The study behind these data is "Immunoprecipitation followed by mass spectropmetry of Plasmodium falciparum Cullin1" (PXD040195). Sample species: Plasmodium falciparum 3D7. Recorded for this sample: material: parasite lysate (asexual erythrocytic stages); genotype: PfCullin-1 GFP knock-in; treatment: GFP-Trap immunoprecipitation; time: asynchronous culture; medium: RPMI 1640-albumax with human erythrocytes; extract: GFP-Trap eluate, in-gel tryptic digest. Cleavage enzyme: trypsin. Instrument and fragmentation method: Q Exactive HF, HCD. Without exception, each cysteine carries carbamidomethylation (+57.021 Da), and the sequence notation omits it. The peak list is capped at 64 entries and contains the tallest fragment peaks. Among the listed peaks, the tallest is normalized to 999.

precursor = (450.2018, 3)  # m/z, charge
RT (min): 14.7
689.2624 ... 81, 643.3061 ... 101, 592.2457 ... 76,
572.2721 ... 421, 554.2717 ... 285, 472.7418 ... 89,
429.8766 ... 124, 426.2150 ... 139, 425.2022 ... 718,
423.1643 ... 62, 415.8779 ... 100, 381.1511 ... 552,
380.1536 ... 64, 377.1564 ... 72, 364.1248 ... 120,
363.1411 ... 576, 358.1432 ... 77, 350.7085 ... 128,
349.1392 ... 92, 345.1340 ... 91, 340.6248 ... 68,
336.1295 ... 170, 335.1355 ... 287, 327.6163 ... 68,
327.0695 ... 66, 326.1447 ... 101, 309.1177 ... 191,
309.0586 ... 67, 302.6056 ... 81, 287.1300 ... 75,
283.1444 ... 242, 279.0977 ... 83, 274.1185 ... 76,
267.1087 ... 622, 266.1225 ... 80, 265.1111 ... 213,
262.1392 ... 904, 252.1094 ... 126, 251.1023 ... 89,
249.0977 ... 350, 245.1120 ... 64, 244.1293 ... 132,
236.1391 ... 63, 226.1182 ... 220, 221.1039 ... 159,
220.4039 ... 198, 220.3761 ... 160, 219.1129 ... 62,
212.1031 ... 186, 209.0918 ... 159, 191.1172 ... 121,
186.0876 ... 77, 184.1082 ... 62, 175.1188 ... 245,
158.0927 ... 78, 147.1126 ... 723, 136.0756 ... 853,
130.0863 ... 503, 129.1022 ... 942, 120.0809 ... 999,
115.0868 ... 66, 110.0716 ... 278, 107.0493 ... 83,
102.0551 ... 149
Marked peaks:
147.1126 → y1+
262.1392 → y2+
425.2022 → y3+
572.2721 → y4+
643.3061 → y5+
267.1087 → b2+
381.1511 → b3+
592.2457 → b5+
129.1022 → y1-H2O+
130.0863 → y1-NH3+
244.1293 → y2-H2O+
245.1120 → y2-NH3+
249.0977 → b2-H2O+
363.1411 → b3-H2O+
364.1248 → b3-NH3+
689.2624 → b6-NH3+
345.1340 → b6-NH3++
102.0551 → a1+
158.0927 → internal NA-CO
184.1082 → internal NP-CO
186.0876 → internal NA
191.1172 → internal AF-CO
212.1031 → internal NP
219.1129 → internal AF
251.1023 → internal YD-CO
252.1094 → internal HN
279.0977 → internal YD
326.1447 → internal NPN
110.0716 → Imm-H
120.0809 → Imm-F
136.0756 → Imm-Y
Best candidate: EHNPNNAFYDK
Match probability: 0.99
Modified residues: none
Formula: C59H81N17O20
Calculated mass: 1347.5844 Da
Bond coverage: 8 of 10
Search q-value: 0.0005
Precursor neutral mass: 1347.584 Da